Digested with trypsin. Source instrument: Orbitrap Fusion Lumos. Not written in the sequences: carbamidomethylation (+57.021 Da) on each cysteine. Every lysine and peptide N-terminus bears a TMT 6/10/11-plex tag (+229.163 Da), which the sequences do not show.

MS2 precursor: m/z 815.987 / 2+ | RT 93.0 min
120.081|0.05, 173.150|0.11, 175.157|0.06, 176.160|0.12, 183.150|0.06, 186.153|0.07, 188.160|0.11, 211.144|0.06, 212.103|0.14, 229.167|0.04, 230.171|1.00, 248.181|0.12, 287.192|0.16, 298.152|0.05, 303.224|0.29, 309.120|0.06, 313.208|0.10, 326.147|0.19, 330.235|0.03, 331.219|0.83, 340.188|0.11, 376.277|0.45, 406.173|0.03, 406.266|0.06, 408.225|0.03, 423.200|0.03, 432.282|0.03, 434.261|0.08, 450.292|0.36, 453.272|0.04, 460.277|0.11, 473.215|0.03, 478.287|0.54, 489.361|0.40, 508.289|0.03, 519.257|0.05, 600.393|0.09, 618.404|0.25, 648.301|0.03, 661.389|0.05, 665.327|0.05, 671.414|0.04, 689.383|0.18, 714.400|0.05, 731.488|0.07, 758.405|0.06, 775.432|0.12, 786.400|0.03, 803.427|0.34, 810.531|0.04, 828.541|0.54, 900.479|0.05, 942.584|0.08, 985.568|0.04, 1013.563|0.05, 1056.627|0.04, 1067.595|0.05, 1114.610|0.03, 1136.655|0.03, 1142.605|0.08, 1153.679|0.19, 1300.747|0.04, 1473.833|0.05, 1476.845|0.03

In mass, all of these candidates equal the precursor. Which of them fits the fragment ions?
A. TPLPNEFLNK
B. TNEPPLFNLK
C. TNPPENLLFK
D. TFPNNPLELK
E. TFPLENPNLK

D

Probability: 0.99
Ions assigned: 120.081 -> imm. F; 183.150 -> int. PL-CO; 211.144 -> int. PL; 212.103 -> int. PN; 230.171 -> tag ion; 303.224 -> a1+; 326.147 -> int. PNN; 331.219 -> b1+; 340.188 -> int. PLE; 376.277 -> y1+; 423.200 -> int. PNNP; 450.292 -> a2+; 453.272 -> int. PLEL; 460.277 -> b2-H2O+; 473.215 -> int. FPNN; 478.287 -> b2+; 489.361 -> y2+; 600.393 -> y3-H2O+; 618.404 -> y3+; 661.389 -> a4+; 665.327 -> int. PNNPLE; 689.383 -> b4+; 731.488 -> y4+; 775.432 -> a5+; 786.400 -> b5-NH3+; 803.427 -> b5+; 810.531 -> y5-H2O+; 828.541 -> y5+; 900.479 -> b6+; 942.584 -> y6+; 985.568 -> a7+; 1013.563 -> b7+; 1056.627 -> y7+; 1114.610 -> a8+; 1136.655 -> y8-NH3+; 1142.605 -> b8+; 1153.679 -> y8+; 1300.747 -> y9+